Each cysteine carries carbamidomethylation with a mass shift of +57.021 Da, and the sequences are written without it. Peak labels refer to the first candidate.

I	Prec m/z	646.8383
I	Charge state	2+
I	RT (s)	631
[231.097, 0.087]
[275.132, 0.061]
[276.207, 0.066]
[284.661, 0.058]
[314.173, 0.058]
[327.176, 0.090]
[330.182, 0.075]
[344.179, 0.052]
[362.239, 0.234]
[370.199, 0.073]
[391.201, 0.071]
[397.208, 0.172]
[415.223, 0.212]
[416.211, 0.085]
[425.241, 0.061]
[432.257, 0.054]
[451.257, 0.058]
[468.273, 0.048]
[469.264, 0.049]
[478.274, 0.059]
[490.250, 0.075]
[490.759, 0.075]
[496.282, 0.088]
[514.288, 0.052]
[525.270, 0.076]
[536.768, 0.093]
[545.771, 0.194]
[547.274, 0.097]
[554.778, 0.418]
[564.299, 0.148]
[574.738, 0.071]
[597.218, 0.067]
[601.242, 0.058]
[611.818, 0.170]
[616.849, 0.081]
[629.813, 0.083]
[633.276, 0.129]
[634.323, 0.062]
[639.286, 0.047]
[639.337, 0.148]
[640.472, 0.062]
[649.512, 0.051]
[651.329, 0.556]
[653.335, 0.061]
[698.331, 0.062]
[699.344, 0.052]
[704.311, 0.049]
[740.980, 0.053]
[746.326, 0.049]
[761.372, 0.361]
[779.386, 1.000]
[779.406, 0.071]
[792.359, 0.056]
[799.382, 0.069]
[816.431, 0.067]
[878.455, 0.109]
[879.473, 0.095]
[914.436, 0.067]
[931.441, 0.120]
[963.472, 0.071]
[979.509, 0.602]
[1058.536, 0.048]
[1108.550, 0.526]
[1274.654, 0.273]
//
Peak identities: y3+ +SKK (362.24) | y5+ +SD (564.30) | y6+ +S (651.33) | y7+ +Q (779.39) | y8+ +V (878.46) | y9+ +T (979.51) | y9++ (490.25) | y10+ +E (1108.55) | y10++ (554.78) | b3+ +ALE (314.17) | b4+ +T (415.22) | b5+ +V (514.29) | b9+ (931.44) | y5-NH3+ (547.27) | y7-H2O+ (761.37) | y10-H2O++ (545.77) | b4-H2O+ (397.21) | b5-H2O+ (496.28) | b8-NH3+ (799.38) | int(ET) (231.10) | int(LET) (344.18) | int(TVQS) (416.21)
Ranking:
1. ALETVQSSDSKK, 99%
Molecular formula: C53H93N15O22
Error: +0.1 ppm
Bonds covered: 7 of 11
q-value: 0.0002
From protein: Electron transfer flavoprotein subunit alpha (CCNA_00763, A0A0H3C7R1)
Peptide ends: one end was not made by the enzyme
Residues whose order the peaks leave open: A1-L2, S8-D9, S10-K12

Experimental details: The sample was prepared from Caulobacter vibrioides NA1000. Digestion was done with trypsin. What were the spectra measured on? timsTOF Pro.